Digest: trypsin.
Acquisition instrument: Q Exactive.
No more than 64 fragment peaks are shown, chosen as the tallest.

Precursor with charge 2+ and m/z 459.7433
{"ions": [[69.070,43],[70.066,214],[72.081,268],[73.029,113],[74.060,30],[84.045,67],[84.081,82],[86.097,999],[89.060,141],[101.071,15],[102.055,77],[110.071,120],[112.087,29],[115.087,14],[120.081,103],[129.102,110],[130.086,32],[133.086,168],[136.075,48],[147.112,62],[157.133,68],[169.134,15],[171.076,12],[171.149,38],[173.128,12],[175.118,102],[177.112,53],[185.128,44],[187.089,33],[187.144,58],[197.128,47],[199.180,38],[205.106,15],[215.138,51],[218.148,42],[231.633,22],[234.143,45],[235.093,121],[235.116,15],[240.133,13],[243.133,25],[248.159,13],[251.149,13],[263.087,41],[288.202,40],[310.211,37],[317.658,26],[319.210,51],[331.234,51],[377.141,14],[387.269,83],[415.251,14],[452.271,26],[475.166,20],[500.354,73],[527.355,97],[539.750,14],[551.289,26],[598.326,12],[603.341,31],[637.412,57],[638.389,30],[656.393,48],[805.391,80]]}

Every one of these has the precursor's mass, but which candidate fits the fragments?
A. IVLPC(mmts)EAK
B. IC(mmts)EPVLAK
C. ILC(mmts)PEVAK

B fits best. Series b and y, matched ions: 3 for A, 7 for B and 3 for C.

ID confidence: 99%
Interpreted peaks:
  147.112 y1
  218.148 y2
  331.234 y3
  527.355 y5
  656.393 y6
  805.391 y7
  263.087 b2
  129.102 y1-H2O
  130.086 y1-NH3
  638.389 y6-H2O
  235.093 a2
  157.133 int. LA-CO
  169.134 int. PV-CO
  185.128 int. LA
  197.128 int. PV
  310.211 int. PVL
  475.166 int. C(mmts)EPV
  70.066 imm. P
  72.081 imm. V
  84.045 imm. E-H2O
  84.081 imm. K-NH3
  86.097 imm. L/I
  102.055 imm. E